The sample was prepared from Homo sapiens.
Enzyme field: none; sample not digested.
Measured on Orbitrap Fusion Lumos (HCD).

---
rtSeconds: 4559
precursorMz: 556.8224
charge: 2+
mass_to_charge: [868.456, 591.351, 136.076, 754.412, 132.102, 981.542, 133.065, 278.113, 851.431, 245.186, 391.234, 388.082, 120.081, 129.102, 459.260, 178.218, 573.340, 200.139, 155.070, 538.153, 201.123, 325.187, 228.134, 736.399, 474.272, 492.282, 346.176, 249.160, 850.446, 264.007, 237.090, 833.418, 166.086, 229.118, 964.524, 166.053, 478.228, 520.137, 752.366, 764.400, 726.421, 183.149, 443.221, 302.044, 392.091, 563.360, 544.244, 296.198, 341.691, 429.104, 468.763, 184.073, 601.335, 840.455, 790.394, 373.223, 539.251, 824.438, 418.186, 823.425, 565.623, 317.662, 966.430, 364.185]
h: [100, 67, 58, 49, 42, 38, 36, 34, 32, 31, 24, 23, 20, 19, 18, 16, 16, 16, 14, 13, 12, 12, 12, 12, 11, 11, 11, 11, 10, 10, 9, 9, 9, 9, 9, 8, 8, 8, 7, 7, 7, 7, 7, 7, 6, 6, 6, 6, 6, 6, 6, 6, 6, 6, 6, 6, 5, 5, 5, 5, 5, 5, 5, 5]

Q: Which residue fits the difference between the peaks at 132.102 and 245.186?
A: The gap amounts to 113.084; the matching residue is leucine or isoleucine (L/I) at residue mass 113.084.

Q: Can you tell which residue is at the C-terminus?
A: L/I, that is, leucine or isoleucine.

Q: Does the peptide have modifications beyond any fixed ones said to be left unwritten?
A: No, nothing to report.

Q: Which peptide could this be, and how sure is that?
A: KYVTVYNLI - firm

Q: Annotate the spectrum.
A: y1 = 132.102; Imm-Y = 136.076; int. NL-CO = 200.139; int. VT = 201.123; int. NL = 228.134; y2 = 245.186; int. YN = 278.113; int. YVT-H2O = 346.176; int. YVT = 364.185; b3-H2O = 373.223; b3 = 391.234; b4-H2O = 474.272; int. TVYN = 478.228; b4 = 492.282; b5-H2O = 573.340; b5 = 591.351; a6 = 726.421; b6-H2O = 736.399; b6 = 754.412; b7-H2O = 850.446; b7-NH3 = 851.431; b7 = 868.456; b8 = 981.542

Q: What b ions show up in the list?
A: b3, b4, b5, b6, b7 and b8.

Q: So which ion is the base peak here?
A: m/z 868.456 corresponds to b7, i.e. the first 7 residues (KYVTVYN), charge 1+.